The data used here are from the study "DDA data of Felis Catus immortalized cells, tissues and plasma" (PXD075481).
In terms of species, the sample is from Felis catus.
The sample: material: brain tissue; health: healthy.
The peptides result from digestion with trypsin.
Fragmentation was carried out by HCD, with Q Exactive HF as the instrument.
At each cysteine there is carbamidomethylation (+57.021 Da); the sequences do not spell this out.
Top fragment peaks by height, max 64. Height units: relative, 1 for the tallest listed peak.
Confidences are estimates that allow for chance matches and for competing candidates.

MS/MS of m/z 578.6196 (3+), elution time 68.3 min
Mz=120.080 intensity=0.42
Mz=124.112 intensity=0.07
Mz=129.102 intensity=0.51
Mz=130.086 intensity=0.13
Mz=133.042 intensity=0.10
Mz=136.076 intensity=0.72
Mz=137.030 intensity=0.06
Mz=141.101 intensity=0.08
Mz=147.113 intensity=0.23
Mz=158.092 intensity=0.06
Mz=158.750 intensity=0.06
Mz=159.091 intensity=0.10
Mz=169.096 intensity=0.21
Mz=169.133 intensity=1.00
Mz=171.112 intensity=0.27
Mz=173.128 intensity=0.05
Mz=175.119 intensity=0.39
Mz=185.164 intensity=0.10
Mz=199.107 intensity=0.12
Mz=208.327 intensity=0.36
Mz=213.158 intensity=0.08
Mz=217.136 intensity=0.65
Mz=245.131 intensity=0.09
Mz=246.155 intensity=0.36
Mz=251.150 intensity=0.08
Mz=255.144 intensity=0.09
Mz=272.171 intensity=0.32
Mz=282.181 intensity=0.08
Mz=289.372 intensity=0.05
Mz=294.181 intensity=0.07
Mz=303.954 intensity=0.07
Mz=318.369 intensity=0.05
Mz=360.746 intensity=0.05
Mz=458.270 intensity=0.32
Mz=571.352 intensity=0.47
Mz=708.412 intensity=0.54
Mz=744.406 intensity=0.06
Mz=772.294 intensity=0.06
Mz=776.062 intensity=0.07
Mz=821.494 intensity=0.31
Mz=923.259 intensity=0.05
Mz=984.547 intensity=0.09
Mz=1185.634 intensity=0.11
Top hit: IMGSCSNYLHLSVPR
How sure: almost certain
PTMs: only the fixed ones
Elemental formula: C74H120N22O22S2
Monoisotopic mass: 1732.8389 Da
Error: -1.1 ppm
Explained intensity: 46%
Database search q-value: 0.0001
Protein: Complement C3 (C3, A0ABI8ASK7)
Position in protein: 447-461
Protein's organism: Felis catus
Residues whose order the peaks leave open: I1-M2, G3-C5, S6-Y8, S12-V13
Matched peaks: {"175.119": "y1", "272.171": "y2", "458.270": "y4", "571.352": "y5", "708.412": "y6", "821.494": "y7", "1185.634": "y10", "245.131": "b2", "158.092": "y1-NH3", "255.144": "y2-NH3", "217.136": "a2", "251.150": "int. LH", "133.042": "C(cam) immonium", "136.076": "Y immonium"}